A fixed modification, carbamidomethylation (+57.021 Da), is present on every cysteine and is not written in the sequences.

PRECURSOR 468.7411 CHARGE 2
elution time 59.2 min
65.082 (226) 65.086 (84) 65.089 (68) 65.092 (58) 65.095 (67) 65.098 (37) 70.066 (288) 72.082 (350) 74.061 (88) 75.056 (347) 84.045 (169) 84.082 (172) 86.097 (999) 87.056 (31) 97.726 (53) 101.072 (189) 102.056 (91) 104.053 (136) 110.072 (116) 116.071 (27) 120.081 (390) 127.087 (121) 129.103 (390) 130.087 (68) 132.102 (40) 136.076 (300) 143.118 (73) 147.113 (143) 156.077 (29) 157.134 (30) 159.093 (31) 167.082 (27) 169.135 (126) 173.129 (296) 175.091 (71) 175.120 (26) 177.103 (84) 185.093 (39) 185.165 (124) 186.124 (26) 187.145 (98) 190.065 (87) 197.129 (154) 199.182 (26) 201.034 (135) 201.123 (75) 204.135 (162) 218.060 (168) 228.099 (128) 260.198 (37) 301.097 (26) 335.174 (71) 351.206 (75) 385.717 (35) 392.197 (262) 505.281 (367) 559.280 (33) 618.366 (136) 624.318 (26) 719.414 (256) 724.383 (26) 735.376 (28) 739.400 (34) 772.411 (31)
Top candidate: GCTILGMGK
Reliability: 99%
Cleavages seen: 7 of 8; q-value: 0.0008; Residues the ladder does not order: G1-C2
Ions assigned: {"immonium T": 74.061, "immonium K-NH3": 84.082, "immonium L/I": 86.097, "immonium M": 104.053, "y1-H2O": 129.103, "y1-NH3": 130.087, "y1": 147.113, "y2-H2O": 186.124, "a2": 190.065, "y2": 204.135, "b2": 218.060, "b3-H2O": 301.097, "y3": 335.174, "y7-H2O++": 351.206, "y4": 392.197, "y5": 505.281, "y6": 618.366, "y7": 719.414}

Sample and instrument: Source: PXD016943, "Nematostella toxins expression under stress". Organism(s): Nematostella vectensis. Sample details: material: whole polyps (3 females pooled); strain: North Carolina population; treatment: control (20 °C, normal conditions). Proteins were subjected to digestion with trypsin. Instrument used: Q Exactive. Fragmentation used: HCD.